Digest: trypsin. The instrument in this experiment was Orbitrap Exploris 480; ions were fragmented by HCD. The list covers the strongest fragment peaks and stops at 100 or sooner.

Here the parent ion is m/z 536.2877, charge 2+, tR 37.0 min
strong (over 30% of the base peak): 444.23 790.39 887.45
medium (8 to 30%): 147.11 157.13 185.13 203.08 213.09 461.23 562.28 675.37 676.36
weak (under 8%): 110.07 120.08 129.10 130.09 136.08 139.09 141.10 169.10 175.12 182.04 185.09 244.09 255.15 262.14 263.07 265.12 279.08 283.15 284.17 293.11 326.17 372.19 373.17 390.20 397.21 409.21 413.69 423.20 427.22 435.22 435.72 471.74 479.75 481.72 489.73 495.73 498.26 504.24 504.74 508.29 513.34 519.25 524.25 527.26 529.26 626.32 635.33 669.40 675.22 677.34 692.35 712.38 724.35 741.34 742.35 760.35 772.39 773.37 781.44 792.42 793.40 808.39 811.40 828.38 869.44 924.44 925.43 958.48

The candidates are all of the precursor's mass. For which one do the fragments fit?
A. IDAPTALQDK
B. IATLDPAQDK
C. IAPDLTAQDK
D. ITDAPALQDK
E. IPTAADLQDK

IAPDLTAQDK, option C. Count of matched b and y ions: 8 for A, 9 for B, 13 for C, 6 for D and 5 for E.

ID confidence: near certain
What each peak is:
444.23 → y8(2+)
887.45 → y8
790.39 → y7
675.37 → y6
213.09 → internal-PD
157.13 → a2
562.28 → y5
185.13 → b2
461.23 → y4
147.11 → y1
185.09 → internal-PD-CO
326.17 → internal-PDL
129.10 → y1-H2O
435.22 → y8-H2O(2+)
958.48 → y9
479.75 → y9(2+)
390.20 → y3
435.72 → y8-NH3(2+)
130.09 → y1-NH3
262.14 → y2
869.44 → y8-H2O
498.26 → internal-PDLTA
141.10 → internal-AP-CO
427.22 → internal-PDLT
397.21 → b4
373.17 → y3-NH3
372.19 → y3-H2O
792.42 → b8-H2O
773.37 → y7-NH3
772.39 → y7-H2O
169.10 → internal-AP
244.09 → internal-QD